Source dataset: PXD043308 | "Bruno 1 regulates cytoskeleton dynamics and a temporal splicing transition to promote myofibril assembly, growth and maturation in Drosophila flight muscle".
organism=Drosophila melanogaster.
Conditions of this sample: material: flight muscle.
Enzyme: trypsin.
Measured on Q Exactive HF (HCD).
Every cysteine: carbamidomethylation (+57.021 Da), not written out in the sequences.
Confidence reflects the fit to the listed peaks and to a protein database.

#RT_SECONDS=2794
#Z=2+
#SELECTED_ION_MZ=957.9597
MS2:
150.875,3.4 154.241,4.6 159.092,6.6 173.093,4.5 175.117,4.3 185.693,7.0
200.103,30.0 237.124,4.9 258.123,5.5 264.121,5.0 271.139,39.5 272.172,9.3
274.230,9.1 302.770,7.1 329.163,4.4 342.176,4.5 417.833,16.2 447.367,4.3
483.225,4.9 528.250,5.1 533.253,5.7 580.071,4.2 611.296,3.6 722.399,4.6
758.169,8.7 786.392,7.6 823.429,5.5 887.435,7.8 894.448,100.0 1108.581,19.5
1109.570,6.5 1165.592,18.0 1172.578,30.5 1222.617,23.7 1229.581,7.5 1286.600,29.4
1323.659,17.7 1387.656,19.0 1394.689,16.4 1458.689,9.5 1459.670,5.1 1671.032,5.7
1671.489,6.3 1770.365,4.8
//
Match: AQAWATGGPSTTGPVGGM[Oxidation]PR, probability 99%
Mods: oxidation on M18; Molecular formula: C81H127N25O27S; Mass error: -0.3 ppm; Bonds covered: 12 of 19; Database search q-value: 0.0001
Annotated peaks: 159.092 imm(W) | 175.117 y1+ | 200.103 b2+ | 271.139 b3+ | 272.172 y2+ | 528.250 b5+ | 533.253 y5+ | 611.296 b6-H2O+ | 786.392 y8+ | 887.435 y9+ | 1165.592 y13-CH4SO+ | 1172.578 y12+ | 1222.617 y14-CH4SO+ | 1229.581 y13+ | 1286.600 y14+ | 1323.659 y15-CH4SO+ | 1387.656 y15+ | 1394.689 y16-CH4SO+ | 1458.689 y16+